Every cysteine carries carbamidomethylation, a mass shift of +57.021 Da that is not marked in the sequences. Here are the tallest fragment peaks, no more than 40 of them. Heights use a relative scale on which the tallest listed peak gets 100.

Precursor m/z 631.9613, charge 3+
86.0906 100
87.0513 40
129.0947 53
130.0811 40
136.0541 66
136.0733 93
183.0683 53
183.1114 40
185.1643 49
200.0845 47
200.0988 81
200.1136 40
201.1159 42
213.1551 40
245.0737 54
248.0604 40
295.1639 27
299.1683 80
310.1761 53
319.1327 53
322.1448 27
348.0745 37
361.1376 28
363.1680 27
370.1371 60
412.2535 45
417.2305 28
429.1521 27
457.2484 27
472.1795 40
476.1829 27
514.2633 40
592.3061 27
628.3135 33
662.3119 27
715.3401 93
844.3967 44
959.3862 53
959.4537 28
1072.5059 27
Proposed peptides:
1. AQVLYSCIDESNGFYK	99%
Theoretical neutral mass: 1892.8615 Da
Precursor mass error: +0.3 ppm
Share of listed intensity explained: 31%
Backbone bonds with an ion: 9 of 15
Species: Bacillus subtilis
Ion assignments: immonium Y at 136.07, b3 at 299.17, y2 at 310.18, b4 at 412.25, y3 at 457.25, SCID internal at 476.18, y4 at 514.26, y5 at 628.31, y6 at 715.34, y7 at 844.40, y9 at 1072.51

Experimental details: The sample was sourced from Bacillus subtilis. Sample conditions: extract: phosphopeptide enrichment. Enzyme used for proteolysis: trypsin. What were the spectra measured on? TripleTOF 5600.